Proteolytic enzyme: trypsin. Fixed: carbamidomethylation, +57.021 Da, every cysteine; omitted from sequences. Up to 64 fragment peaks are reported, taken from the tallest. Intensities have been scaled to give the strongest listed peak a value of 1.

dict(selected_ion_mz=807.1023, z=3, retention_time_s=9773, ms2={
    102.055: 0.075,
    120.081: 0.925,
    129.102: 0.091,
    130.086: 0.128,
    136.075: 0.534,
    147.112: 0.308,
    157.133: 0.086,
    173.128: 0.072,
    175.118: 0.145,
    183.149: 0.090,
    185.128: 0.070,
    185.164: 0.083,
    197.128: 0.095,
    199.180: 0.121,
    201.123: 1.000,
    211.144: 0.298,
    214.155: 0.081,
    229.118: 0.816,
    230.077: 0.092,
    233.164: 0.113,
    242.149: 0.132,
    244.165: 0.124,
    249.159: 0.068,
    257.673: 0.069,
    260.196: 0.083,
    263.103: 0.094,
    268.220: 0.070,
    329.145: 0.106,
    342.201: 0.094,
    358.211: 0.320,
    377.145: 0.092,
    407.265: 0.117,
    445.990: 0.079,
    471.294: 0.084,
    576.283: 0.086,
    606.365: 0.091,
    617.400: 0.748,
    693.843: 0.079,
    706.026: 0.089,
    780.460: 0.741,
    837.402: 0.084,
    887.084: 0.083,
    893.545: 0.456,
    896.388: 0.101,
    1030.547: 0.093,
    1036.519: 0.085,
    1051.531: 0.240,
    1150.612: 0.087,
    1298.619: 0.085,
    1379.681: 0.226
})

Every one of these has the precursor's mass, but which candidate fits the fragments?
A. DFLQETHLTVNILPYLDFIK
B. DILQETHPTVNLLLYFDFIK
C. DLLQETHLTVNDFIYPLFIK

(C)
The b and y ion matches total 5 for A, 6 for B and 12 for C.

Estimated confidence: very strong
Peak assignments:
201.123	a2
120.081	immonium F
229.118	b2
617.400	y5
780.460	y6
136.075	immonium Y
893.545	y7
358.211	int PLF
147.112	y1
211.144	int PL
1051.531	b9
1379.681	b12
242.149	int LQ
130.086	y1-NH3
407.265	y3
329.145	int VND
263.103	int DF
342.201	b3
1030.547	y17-H2O^2+
377.145	int NDF
230.077	int ND
129.102	y1-H2O
183.149	int PL-CO
1150.612	b10
471.294	int PLFI
837.402	b7
260.196	y2
214.155	int LQ-CO
102.055	immonium E